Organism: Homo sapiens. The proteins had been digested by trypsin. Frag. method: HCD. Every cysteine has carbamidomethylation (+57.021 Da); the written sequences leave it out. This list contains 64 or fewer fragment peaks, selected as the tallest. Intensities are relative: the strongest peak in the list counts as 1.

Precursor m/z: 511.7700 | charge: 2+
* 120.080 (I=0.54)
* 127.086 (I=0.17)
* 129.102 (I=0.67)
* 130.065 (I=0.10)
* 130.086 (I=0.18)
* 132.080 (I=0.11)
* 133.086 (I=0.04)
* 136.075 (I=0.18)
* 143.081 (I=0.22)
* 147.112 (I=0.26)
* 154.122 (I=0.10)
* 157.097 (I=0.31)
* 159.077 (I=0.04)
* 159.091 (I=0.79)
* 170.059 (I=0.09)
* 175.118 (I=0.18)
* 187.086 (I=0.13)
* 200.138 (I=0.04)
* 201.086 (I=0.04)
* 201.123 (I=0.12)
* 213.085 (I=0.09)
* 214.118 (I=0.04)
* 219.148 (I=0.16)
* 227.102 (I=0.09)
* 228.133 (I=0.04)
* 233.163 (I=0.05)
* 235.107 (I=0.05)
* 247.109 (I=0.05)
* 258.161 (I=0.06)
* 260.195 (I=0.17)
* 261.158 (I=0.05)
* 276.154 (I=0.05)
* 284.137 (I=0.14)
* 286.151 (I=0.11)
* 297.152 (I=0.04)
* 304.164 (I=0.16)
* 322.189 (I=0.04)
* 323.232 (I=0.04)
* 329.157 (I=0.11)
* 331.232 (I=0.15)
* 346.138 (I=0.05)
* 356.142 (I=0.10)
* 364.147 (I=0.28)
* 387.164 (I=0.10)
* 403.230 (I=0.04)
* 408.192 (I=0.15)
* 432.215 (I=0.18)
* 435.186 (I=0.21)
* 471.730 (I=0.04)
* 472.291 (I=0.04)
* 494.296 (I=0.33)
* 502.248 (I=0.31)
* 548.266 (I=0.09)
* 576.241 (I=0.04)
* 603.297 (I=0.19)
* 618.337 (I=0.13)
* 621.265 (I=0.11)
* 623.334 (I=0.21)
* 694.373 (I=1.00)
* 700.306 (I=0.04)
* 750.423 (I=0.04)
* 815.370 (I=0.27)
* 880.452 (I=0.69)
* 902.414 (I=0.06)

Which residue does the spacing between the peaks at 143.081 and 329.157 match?
The difference is 186.076, which corresponds to tryptophan (W), residue mass 186.079.

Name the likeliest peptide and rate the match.
(carb)-VWAEYALK
Probability: 90%

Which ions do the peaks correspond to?
694.373 (y6), 159.091 (imm. W), 880.452 (y7), 129.102 (y1-H2O), 494.296 (y4), 364.147 (int(AEY)), 147.112 (y1), 143.081 (b1), 623.334 (y5), 435.186 (int(AEYA)), 432.215 (y7-NH3^2+), 136.075 (imm. Y), 130.086 (y1-NH3), 260.195 (y2), 331.232 (y3), 329.157 (b2), 387.164 (int(WAE)), 235.107 (int(YA)), 346.138 (int(AEY-H2O)), 201.086 (int(AE))

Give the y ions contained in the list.
y1, y2, y3, y4, y5, y6 and y7.

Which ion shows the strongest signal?
For m/z 694.373, the assignment is y6: the last 6 residues (AEYALK), charge 1+.

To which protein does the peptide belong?
Pre-mRNA-processing-splicing factor 8 (PRPF8, Q6P2Q9), residues 1385 to 1392.